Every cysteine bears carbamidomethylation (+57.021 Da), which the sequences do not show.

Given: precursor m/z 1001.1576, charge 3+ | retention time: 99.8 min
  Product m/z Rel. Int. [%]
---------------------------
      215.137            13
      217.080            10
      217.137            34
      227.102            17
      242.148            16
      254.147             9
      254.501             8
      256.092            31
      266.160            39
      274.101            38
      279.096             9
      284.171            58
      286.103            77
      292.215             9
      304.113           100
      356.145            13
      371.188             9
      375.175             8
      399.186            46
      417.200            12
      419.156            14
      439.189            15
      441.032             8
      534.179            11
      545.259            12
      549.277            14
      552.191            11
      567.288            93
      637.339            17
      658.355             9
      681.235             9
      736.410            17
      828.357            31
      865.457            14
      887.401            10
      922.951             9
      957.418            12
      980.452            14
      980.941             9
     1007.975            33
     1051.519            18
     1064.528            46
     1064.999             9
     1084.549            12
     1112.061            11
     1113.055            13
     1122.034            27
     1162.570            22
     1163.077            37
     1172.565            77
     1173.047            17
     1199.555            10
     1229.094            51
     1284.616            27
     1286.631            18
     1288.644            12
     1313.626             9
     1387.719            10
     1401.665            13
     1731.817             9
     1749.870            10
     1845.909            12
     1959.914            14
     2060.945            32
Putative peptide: SDTLQITDLGIAGVREEFVETCPGEHK
Probability: 99%
Mods: only the fixed ones
Elemental formula: C128H205N35O46S
Share of listed intensity explained: 59%
Backbone bonds with an ion: 13 of 26
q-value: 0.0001
Source protein: Microtubule-associated protein (MAP2, A0ABI7YUH5)
Location: 1426-1452
Species: Felis catus
Residues the ladder does not order: S1-T3, G10-I11, G13-V19, T21-C22, P23-E25, H26-K27
Fragment assignments: y2+ (284.171), y5+ (567.288), y7+ (828.357), y8+ (957.418), y15++ (887.401), y16++ (922.951), y18++ (1007.975), y19++ (1064.528), y20++ (1122.034), y21++ (1172.565), y22++ (1229.094), b3+ (304.113), b4+ (417.200), b5+ (545.259), y2-H2O+ (266.160), y5-H2O+ (549.277), y20-H2O++ (1113.055), y23-NH3++ (1284.616), b3-H2O+ (286.103), b4-H2O+ (399.186), b24-NH3++ (1286.631), TL internal (215.137), DT internal (217.080), LQ internal (242.148)

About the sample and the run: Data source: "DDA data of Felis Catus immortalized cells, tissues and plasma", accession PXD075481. Species sampled: Felis catus. Conditions of this sample: material: brain tissue; health: healthy. Digestion of the proteins employed trypsin. How were the spectra acquired? On Q Exactive HF, using HCD.